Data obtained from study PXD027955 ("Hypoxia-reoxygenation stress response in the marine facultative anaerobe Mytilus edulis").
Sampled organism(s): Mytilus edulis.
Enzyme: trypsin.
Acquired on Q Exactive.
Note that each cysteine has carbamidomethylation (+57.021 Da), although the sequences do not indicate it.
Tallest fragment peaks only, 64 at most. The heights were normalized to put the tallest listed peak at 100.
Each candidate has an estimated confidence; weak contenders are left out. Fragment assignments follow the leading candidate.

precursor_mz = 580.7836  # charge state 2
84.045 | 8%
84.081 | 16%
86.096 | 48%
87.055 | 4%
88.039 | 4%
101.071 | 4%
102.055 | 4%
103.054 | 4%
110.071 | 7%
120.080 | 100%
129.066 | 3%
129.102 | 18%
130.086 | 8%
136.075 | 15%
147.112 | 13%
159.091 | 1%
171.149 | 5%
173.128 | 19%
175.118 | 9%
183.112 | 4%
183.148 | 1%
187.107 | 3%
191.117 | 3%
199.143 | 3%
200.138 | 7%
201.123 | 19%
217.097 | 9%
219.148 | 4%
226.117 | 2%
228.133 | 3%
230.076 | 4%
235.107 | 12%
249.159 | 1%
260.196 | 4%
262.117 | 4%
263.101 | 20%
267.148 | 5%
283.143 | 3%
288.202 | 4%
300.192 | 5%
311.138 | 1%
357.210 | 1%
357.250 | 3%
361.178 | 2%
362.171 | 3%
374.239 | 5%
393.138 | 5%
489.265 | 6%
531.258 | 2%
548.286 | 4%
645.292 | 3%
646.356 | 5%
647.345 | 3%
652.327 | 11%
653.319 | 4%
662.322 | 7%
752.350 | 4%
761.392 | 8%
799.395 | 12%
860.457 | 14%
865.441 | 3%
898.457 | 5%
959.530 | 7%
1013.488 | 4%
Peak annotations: 147.112 y1 | 260.196 y2 | 374.239 y3 | 489.265 y4 | 652.327 y5 | 799.395 y6 | 898.457 y7 | 1013.488 y8 | 263.101 b2 | 362.171 b3 | 129.102 y1-H2O | 130.086 y1-NH3 | 357.210 y3-NH3 | 235.107 a2 | 200.138 internal NI-CO | 228.133 internal NI | 230.076 internal DN | 283.143 internal FY-CO | 311.138 internal FY | 393.138 internal YDN | 84.081 immonium K-NH3 | 86.096 immonium L/I | 87.055 immonium N | 88.039 immonium D | 120.080 immonium F | 136.075 immonium Y
Putative peptide: FDVFYDNIK
Estimated confidence: almost certain, 99%
Also possible: -
Elemental formula: C56H77N11O16 | Calculated mass: 1159.5550 Da | Explained intensity: 63% | Cleavages seen: 8 of 8 | Protein: CTSF (MEDL_63834, A0A8S3V3S1) | Stretches of unproven order: none